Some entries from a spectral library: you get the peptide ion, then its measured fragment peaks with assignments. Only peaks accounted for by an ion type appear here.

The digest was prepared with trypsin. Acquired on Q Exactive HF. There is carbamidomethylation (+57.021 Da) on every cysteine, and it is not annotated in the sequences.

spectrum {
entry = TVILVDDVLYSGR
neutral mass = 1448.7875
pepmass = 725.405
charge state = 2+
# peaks
mass=1249.667, height=196 y11
mass=1136.589, height=357 y10
mass=1023.501, height=648 y9
mass=924.434, height=1000 y8
mass=809.411, height=81 y7
mass=694.383, height=197 y6
mass=427.289, height=161 b4
mass=314.205, height=694 b3
mass=227.173, height=250 IL internal
mass=213.158, height=73 VI internal
mass=201.122, height=891 b2
mass=199.179, height=222 IL-CO internal
mass=185.164, height=185 VI-CO internal
mass=175.118, height=196 y1
mass=173.127, height=586 a2
}
Probability: 0.99

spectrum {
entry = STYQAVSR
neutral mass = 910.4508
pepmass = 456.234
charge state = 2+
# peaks
mass=723.375, height=940 y6
mass=560.313, height=855 y5
mass=543.285, height=204 y5-NH3
mass=432.255, height=1000 y4
mass=362.192, height=82 y6²⁺
mass=361.218, height=275 y3
mass=334.138, height=156 b3-H2O
mass=292.128, height=261 YQ internal
mass=262.150, height=134 y2
mass=189.086, height=208 b2
mass=175.118, height=201 y1
mass=161.091, height=264 a2
}
Probability: 0.99